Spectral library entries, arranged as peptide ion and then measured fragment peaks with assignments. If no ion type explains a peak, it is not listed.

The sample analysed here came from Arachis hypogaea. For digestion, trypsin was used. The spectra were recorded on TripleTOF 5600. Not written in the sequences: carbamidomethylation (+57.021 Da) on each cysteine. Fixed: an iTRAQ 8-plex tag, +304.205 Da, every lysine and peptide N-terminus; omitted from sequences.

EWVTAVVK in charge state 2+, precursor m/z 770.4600
406.265,12 [a(1)] | 434.257,100 [b(1)] | 451.311,69 [y(1)] | 550.383,38 [y(2)] | 592.336,22 [a(2)]
620.333,63 [b(2)] | 691.404,12 [a(3)] | 719.403,54 [b(3)] | 720.498,25 [y(4)] | 802.442,34 [b(4)-H2O]
820.458,13 [b(4)] | 821.524,35 [y(5)] | 863.485,13 [a(5)] | 873.471,13 [b(5)-H2O] | 891.472,34 [b(5)]
920.603,18 [y(6)] | 990.564,16 [b(6)] | 1089.632,27 [b(7)] | 1106.682,39 [y(7)]
Estimated confidence: almost certain, 99%

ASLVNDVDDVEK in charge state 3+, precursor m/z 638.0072
305.212,37 [whole tag] | 376.246,64 [b(1)] | 435.276,18 [a(2)] | 445.272,40 [b(2)-H2O] | 451.311,100 [y(1)]
463.277,67 [b(2)] | 548.372,15 [a(3)] | 558.364,24 [b(3)-H2O] | 562.358,19 [y(2)-H2O] | 576.359,95 [b(3)]
580.363,44 [y(2)] | 675.432,44 [b(4)] | 679.431,20 [y(3)] | 794.447,15 [y(4)] | 891.468,17 [y(5)-H2O]
904.509,85 [b(6)] | 909.481,21 [y(5)]
Estimated confidence: almost certain, 99%

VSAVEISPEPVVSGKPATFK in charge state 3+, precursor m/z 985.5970
404.281,100 [b(1)] | 451.327,21 [y(1)] | 463.320,16 [a(2)] | 473.302,24 [b(2)-H2O] | 491.316,38 [b(2)]
534.352,17 [a(3)] | 544.331,19 [b(3)-H2O] | 562.356,24 [b(3)] | 598.396,18 [y(2)] | 661.407,33 [b(4)]
790.459,79 [b(5)] | 867.537,67 [y(5)] | 870.034,17 [y(11)^2] | 903.543,41 [b(6)] | 972.576,15 [b(7)-H2O]
983.086,21 [y(13)^2] | 1216.650,40 [b(9)] | 1443.865,24 [y(8)]
Estimated confidence: almost certain, 99%